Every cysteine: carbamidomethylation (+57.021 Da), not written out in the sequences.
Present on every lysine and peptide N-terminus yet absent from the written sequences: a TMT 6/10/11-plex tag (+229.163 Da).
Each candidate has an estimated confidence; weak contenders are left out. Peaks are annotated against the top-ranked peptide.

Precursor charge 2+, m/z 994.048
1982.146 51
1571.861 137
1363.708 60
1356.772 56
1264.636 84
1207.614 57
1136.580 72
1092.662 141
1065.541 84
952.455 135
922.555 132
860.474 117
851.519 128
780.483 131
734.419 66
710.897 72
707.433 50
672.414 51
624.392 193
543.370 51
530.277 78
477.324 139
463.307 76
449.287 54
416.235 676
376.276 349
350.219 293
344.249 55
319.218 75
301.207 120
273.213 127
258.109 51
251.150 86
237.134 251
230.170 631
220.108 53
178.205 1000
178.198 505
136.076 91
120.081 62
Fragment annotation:
376.276,y1 +K
477.324,y2 +T
624.392,y3 +F
780.483,y5 +GV
851.519,y6 +A
922.555,y7 +A
1092.662,y9 +GL
1356.772,y11 +TY
1571.861,y13 +NT
301.207,b1 +A
416.235,b2 +N[Deamidated]
530.277,b3 +N
952.455,b7
1065.541,b8 +L
1136.580,b9 +A
1207.614,b10 +A
1264.636,b11 +G
1363.708,b12 +V
273.213,a1
120.081,immonium F
136.076,immonium Y
230.170,intact tag
Rank 1: AN[Deamidated]NTTYGLAAGVFTK
ID confidence: very high
Modifications: deamidation on N2
Molecular formula: C84[13C]8H145N19[15N]2O27
Protein: Aldehyde dehydrogenase, cytosolic 1 (Aldh1a7, O35945)
Protein positions: 421-435
Observed mass: 1986.081 Da

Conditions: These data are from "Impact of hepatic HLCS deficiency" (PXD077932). The analysed material came from Mus musculus. The digest was prepared with trypsin. The instrument in this experiment was Orbitrap Fusion Lumos; ions were fragmented by HCD.